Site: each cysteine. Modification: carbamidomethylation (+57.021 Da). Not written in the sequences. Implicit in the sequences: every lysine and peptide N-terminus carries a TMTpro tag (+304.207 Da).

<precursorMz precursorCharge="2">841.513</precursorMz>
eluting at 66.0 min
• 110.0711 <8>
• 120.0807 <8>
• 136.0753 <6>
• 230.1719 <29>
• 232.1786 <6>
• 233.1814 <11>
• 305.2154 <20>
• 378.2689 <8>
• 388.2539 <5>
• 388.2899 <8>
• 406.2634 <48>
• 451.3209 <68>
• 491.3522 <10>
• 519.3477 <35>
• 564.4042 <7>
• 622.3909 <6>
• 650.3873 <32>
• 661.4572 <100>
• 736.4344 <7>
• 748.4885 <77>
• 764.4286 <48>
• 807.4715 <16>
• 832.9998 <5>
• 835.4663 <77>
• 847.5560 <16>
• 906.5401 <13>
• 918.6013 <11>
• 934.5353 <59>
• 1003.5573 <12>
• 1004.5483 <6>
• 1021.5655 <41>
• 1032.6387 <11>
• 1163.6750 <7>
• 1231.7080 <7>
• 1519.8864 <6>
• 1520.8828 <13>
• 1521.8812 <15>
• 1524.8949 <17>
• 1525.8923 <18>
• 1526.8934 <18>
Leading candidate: TLMNAVSPLK
Estimated confidence: secure, 99%
Other candidates: none in contention
Molecular formula: C63[13C]14H134N14[15N]4O20S; Share of listed intensity explained: 82%; Bonds covered: 9 of 9; Protein: WASH complex subunit 5 (WASHC5, Q12768); Precursor neutral mass: 1681.011 Da
Fragment annotation: y3 661.4572; y4 748.4885; b5 835.4663; y1 451.3209; b6 934.5353; b1 406.2634; b4 764.4286; b7 1021.5655; b2 519.3477; b3 650.3873; cleaved tag 305.2154; a5 807.4715; y5 847.5560; a6 906.5401; b7-18 1003.5573; y6 918.6013; y7 1032.6387; a2 491.3522; a1 378.2689; y2 564.4042; a4 736.4344; b9 1231.7080; y8 1163.6750; b7-17 1004.5483; a3 622.3909; parent-17^2 832.9998

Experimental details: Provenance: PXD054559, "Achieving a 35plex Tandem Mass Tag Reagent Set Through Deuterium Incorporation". Organism(s): Homo sapiens. The sample: material: cells. Digested with trypsin. These are HCD spectra.